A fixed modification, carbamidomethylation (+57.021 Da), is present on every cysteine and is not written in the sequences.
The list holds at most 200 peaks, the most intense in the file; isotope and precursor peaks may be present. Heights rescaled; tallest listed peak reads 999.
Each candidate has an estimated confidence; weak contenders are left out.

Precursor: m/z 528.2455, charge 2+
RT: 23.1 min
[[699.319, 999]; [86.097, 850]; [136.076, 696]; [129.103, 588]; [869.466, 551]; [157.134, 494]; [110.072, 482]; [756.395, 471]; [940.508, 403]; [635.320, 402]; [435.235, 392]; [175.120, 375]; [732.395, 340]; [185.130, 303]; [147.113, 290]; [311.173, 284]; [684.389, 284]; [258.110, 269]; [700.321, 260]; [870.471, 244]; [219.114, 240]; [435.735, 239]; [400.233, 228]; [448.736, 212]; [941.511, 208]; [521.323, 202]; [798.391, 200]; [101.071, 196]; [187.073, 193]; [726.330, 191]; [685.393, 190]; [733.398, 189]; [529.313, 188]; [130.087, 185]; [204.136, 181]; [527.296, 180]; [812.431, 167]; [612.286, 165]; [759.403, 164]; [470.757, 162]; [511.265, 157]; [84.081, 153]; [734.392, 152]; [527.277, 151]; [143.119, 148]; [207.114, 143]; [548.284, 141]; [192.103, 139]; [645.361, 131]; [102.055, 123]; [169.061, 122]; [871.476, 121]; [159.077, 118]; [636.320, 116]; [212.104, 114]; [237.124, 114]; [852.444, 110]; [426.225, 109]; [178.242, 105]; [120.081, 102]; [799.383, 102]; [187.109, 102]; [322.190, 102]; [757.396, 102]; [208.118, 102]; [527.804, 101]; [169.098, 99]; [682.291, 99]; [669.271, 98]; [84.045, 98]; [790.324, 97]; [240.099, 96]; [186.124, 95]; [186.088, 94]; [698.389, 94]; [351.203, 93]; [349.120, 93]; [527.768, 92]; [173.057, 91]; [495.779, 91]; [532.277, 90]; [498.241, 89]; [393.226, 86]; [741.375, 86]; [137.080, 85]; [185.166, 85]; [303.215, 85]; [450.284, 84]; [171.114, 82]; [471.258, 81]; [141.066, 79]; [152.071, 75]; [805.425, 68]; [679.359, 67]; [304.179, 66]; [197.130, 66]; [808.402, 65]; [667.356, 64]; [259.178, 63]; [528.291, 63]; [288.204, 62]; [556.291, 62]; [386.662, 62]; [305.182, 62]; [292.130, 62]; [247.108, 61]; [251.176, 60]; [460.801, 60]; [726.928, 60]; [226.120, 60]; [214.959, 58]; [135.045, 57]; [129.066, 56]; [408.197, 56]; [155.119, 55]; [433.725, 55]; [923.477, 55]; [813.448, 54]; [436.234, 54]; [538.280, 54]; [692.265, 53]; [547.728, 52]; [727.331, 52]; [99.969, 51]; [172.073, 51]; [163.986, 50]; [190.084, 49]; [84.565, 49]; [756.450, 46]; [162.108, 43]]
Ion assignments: 147.113 y1; 204.136 y2; 351.203 y3; 498.241 y4; 612.286 y5; 699.319 y6; 798.391 y7; 187.073 b2; 258.110 b3; 129.103 y1-18; 130.087 y1-17; 186.124 y2-18; 187.109 y2-17; 548.284 y5-64; 635.320 y6-64; 682.291 y6-17; 734.392 y7-64; 805.425 y8-64; 169.061 b2-18; 240.099 b3-18; 102.055 a1; 159.077 a2; 84.045 E-18 immonium; 84.081 K-17 immonium; 120.081 F immonium; 636.320 y6-64 isotope; 700.321 y6 isotope
Top candidate: EGAVSNM(ox)FGK, 99%
Formula: C44H70N12O16S | Calculated mass: 1054.4753 Da | Error: +1.0 ppm | Explained intensity: 27% | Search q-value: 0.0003 | Order taken from the database: E1-G2
Probable second peptide in the scan: IAGQYAFRK, 2+, precursor 527.29. Ions: 185.130 b2; 303.215 y2; 450.284 y3; 521.323 y4; 684.389 y5; 869.466 y7; 940.508 y8

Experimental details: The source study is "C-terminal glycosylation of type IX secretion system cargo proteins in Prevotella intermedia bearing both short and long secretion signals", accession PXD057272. Derived from Prevotella intermedia ATCC 25611 = DSM 20706. Sample conditions: strain: ATCC 25611; medium: brain-heart infusion and tryptic soy broth with hemin, vitamin K and cysteine; time: 24 h growth. Proteins were proteolysed with trypsin. Recorded on Orbitrap Fusion Lumos.